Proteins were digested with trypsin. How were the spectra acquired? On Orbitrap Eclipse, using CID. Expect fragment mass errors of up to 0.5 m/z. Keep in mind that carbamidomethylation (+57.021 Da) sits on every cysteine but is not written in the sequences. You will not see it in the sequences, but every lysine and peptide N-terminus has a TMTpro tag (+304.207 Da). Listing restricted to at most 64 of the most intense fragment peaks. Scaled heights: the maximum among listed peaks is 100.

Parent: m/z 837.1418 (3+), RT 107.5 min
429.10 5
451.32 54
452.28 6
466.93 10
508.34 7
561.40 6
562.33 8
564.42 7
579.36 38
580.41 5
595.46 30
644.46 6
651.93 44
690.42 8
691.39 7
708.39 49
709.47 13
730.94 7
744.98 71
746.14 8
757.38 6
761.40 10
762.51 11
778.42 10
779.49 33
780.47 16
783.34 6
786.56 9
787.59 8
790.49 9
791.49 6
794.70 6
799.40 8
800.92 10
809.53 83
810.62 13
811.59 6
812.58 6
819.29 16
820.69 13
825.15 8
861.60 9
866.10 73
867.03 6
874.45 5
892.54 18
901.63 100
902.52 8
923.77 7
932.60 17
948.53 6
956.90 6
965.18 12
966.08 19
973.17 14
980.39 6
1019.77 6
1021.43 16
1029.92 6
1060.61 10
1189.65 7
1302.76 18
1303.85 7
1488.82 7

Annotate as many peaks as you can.
901.63 [b14^2+] | 809.53 [b12^2+] | 866.10 [b13^2+] | 744.98 [b11^2+] | 451.32 [y1] | 708.39 [y3] | 651.93 [b10^2+] | 579.36 [y2] | 779.49 [y4] | 595.46 [b9^2+] | 966.08 [b15^2+] | 1302.76 [b10] | 892.54 [y5] | 932.60 [b7] | 780.47 [y4 isotope] | 709.47 [y3 isotope] | 762.51 [a5 or y4-NH3] | 800.92 [b12-H2O^2+ or b12-NH3^2+] | 761.40 [y4-H2O] | 1060.61 [b8] | 466.93 [b7^2+] | 790.49 [b5] | 861.60 [b6] | 562.33 [y2-NH3] | 825.15 [y11^2+] | 690.42 [y3-H2O] | 1303.85 [b10 isotope] | 1488.82 [b11] | 452.28 [y1 isotope] | 561.40 [y2-H2O] | 791.49 [b5 isotope] | 874.45 [y5-H2O] | 580.41 [y2 isotope]

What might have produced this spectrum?
TLSLAAAQELWELAEQK
How sure: 0.99